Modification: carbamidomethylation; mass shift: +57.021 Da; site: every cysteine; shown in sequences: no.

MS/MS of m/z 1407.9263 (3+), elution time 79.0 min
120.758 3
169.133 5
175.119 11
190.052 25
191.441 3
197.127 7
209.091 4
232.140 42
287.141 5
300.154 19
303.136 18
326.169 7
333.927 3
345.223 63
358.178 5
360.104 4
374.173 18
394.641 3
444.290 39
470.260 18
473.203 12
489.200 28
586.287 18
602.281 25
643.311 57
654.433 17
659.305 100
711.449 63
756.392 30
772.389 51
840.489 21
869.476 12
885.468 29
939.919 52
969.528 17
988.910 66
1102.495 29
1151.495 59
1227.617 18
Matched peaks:
175.119	y1
232.140	y2
345.223	y3
444.290	y4
654.433	y6
711.449	y7
840.489	y8
969.528	y9
1227.617	y11
988.910	y18-H3PO4²⁺
1151.495	y21-H3PO4²⁺
169.133	internal VP-CO
197.127	internal VP
300.154	internal LAD
326.169	internal EVP
360.104	internal EDD
First choice: MLADLGLIGT[+79.9663]IGEDDEVPVEPES[+79.9663]DS[+79.9663]GDEEEEGPIVLGR
Conf.: 45%
Other contenders: -
Neutral mass: 4220.757 Da

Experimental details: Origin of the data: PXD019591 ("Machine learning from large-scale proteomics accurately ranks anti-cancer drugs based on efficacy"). The origin of the sample is Homo sapiens. Experimental condition: material: cancer cell line. Digestion protease: trypsin. Instrument = Q Exactive Plus.